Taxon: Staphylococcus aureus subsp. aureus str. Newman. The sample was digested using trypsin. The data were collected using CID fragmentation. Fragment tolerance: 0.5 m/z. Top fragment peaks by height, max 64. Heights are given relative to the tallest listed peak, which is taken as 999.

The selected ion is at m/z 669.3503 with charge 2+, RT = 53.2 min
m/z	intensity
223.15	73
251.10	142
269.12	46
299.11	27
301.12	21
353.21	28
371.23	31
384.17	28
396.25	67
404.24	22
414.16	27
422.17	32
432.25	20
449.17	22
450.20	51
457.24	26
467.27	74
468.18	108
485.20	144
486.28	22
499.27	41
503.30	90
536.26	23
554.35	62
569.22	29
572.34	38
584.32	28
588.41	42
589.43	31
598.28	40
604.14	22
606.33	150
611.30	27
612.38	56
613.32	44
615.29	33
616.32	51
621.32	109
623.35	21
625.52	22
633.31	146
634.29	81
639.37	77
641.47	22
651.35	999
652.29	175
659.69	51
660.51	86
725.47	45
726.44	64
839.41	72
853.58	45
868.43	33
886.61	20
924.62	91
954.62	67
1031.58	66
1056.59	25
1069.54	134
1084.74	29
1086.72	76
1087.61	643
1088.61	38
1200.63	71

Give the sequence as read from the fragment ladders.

A neutral mass of 1336.686 Da follows from the precursor at m/z 669.3503 with charge 2+.

y series, C-terminal end first, starting from the mass of water plus a proton (19.018):
y2 269.12: +250.10 = a mass that would fit H + L/I, or S + Y
y3 384.17: +115.05 = D
y4 499.27: +115.10 = D
y5 612.38: +113.11 = L/I
y6 725.47: +113.09 = L/I
y7 853.58: +128.11 = K/Q
y8 924.62: +71.04 = A
y9 1087.61: +162.99 = Y
y10 1200.63: +113.02 = L/I
Spacing between the final y ion and MH+: 137.06 = H

With a proton (1.007) as the starting point, the b ladder from the N-terminus reads:
b2 251.10: +250.09 = a mass that would fit H + L/I, or S + Y
b3 414.16: +163.06 = Y
b4 485.20: +71.04 = A
b6 726.44: +241.24 = a mass that would fit K/Q + L/I
b7 839.41: +112.97 = L/I
b8 954.62: +115.21 = D
b9 1069.54: +114.92 = D
Last b ion to whole peptide (MH+, less water): 250.14 = a mass that would fit H + L/I, or S + Y

Combined: HLYA(K/Q)LLDD[250.10 Da]. These steps give only the mass of each gap. Read L as L or I.

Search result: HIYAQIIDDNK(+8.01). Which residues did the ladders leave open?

NK(+8.01) weighs 250.152, for the gap of 250.10.
Whole peptide: calculated 1336.687 Da, measured 1336.686.

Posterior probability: 99%
Peak labels: a2 (223.15) | b2 (251.10) | y2 (269.12) | y3 (384.17) | b3-H2O (396.25) | b3 (414.16) | a4 (457.24) | b4-H2O (467.27) | b4-NH3 (468.18) | b4 (485.20) | b4 13C (486.28) | y4 (499.27) | y5 (612.38) | precursor-H2O²⁺ (660.51) | y6 (725.47) | b6 (726.44) | b7 (839.41) | y7 (853.58) | y8 (924.62) | b8 (954.62) | b9 (1069.54) | y9 (1087.61) | y9 13C (1088.61) | y10 (1200.63)